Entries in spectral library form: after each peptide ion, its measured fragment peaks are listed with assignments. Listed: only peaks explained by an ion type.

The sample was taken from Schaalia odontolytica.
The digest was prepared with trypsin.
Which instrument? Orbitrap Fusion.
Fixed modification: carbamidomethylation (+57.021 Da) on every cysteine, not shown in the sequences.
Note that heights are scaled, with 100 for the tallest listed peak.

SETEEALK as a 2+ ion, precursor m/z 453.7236
129.10 6 "y1-H2O" | 130.09 2 "y1-NH3" | 147.11 10 "y1" | 189.09 39 "a2" | 203.10 2 "internal ET-CO" | 213.09 2 "internal ET-H2O" | 217.08 19 "b2" | 231.10 6 "internal ET" | 260.20 5 "y2" | 330.13 3 "internal EEA" |
331.23 10 "y3" | 360.14 7 "internal ETE" | 431.18 17 "internal TEEA" | 442.27 3 "y4-H2O" | 460.28 15 "y4" | 571.31 4 "y5-H2O" | 629.24 3 "b6-H2O" | 672.35 4 "y6-H2O" | 690.37 100 "y6" | 801.40 9 "y7-H2O" |
819.41 6 "y7"
Reliability: very high

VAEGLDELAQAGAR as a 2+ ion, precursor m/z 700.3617
143.12 9 "a2" | 171.11 15 "b2" | 175.12 3 "y1" | 187.07 3 "internal EG" | 201.09 4 "internal AE" | 258.11 6 "internal AEG" | 300.16 4 "b3" | 303.18 6 "y3" | 357.17 5 "b4" | 371.19 4 "internal AEGL" |
374.21 9 "y4" | 415.18 4 "internal EGLD" | 442.27 5 "a5" | 470.26 3 "b5" | 502.27 16 "y5" | 573.31 41 "y6" | 585.28 3 "b6" | 686.40 33 "y7" | 797.43 5 "y8-H2O" | 815.44 37 "y8" |
930.46 100 "y9" | 1043.55 20 "y10" | 1100.57 66 "y11" | 1211.60 7 "y12-H2O" | 1229.61 31 "y12" | 1300.65 9 "y13"
Reliability: very high